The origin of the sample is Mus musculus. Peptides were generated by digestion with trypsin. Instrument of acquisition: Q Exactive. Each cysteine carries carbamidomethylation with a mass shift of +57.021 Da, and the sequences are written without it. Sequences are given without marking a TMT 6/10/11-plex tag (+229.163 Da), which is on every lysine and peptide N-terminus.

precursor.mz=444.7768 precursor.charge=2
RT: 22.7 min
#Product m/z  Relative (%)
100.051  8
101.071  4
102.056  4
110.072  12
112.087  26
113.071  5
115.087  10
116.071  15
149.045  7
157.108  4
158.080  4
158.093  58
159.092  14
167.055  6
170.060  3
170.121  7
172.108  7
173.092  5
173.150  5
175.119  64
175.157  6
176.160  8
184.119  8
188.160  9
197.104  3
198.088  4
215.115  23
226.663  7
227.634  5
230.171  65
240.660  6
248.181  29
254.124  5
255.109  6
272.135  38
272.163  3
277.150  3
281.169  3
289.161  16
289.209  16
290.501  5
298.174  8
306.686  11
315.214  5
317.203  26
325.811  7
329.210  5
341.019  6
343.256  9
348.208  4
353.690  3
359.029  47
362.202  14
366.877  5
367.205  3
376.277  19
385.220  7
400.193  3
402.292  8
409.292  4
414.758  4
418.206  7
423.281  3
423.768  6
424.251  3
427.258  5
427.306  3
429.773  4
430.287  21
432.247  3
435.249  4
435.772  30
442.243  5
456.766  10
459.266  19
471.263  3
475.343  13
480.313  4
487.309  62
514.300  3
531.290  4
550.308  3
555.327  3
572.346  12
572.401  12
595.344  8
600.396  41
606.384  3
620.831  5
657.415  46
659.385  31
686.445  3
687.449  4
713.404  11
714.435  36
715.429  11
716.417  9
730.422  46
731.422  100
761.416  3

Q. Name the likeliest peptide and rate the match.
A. SLGLGGR [secure]

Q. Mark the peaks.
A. 112.09 [immonium R-NH3], 157.11 [y1-H2O], 158.09 [y1-NH3], 175.12 [y1], 215.12 [y2-NH3], 230.17 [intact tag], 272.14 [y3-NH3], 289.16 [y3], 289.21 [a1], 317.20 [b1], 385.22 [y4-NH3], 402.29 [a2], 430.29 [b2], 435.77 [precursor-H2O(2+)], 442.24 [y5-NH3], 459.27 [y5], 487.31 [b3], 555.33 [y6-NH3], 572.40 [a4], 600.40 [b4], 657.42 [b5], 686.45 [a6], 714.44 [b6]

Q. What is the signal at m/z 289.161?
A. Assignment for m/z 289.161: y3, i.e. the last 3 residues (GGR), charge 1+.

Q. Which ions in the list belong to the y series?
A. y1, y3 and y5.

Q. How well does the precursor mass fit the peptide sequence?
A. By calculation the m/z is 444.7769, which means an error of -0.1 ppm.

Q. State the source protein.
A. Microtubule-associated protein 2 (Map2, P20357), residues 687 to 693.